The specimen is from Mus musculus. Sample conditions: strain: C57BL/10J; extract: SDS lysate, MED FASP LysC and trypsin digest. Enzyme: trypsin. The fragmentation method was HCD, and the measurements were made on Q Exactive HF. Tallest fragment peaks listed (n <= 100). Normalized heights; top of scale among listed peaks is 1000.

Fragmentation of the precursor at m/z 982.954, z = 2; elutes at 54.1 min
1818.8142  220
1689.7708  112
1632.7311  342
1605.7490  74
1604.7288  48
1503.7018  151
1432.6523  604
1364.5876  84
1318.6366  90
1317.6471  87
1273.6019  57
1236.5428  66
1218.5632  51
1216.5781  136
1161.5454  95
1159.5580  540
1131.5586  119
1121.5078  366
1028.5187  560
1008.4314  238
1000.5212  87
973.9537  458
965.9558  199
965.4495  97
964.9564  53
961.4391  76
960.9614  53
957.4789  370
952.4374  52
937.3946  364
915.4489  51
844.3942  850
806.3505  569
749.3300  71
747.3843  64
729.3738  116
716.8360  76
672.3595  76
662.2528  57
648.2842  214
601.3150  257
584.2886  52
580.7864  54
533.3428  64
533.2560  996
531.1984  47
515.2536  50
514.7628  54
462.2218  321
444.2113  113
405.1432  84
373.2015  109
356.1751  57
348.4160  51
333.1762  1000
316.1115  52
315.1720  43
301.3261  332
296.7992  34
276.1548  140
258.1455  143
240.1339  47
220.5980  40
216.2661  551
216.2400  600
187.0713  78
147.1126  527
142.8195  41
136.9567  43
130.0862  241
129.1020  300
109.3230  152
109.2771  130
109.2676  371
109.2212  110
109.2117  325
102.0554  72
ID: LCRVEQDLAMGTDAEGEK [very strong]
Mods: none | Molecular formula: C79H133N23O31S2 | Monoisotopic mass: 1963.8979 Da | Protein match: Syntaxin-binding protein 1 (Stxbp1, O08599) | Protein's organism: Mus musculus | Precursor neutral mass: 1963.893 Da | Stretches of unproven order: L1-R3, V4-E5
Peak assignments: imm E at 102.06, y(1)-H2O at 129.10, y(1)-NH3 at 130.09, y(1) at 147.11, internal-DA at 187.07, y(2)-H2O at 258.15, y(2) at 276.15, internal-DAE at 316.11, y(3) at 333.18, b(3)-NH3 at 356.18, b(3) at 373.20, internal-MGTD at 405.14, y(4)-H2O at 444.21, y(4) at 462.22, b(9)++ at 514.76, y(5)-H2O at 515.25, y(5) at 533.26, b(5)-NH3 at 584.29, b(5) at 601.32, y(6) at 648.28, b(13)++ at 716.84, b(6) at 729.37, y(7) at 749.33, y(8) at 806.35, b(7) at 844.39, y(9) at 937.39, b(8) at 957.48, precursor-H2O++ at 973.95, a(9) at 1000.52, y(10) at 1008.43, b(9) at 1028.52, y(11) at 1121.51, a(10) at 1131.56, b(10) at 1159.56, b(11) at 1216.58, y(12) at 1236.54, y(13) at 1364.59, b(13) at 1432.65, b(14) at 1503.70, a(15) at 1604.73, b(15) at 1632.73, b(16) at 1689.77, b(17) at 1818.81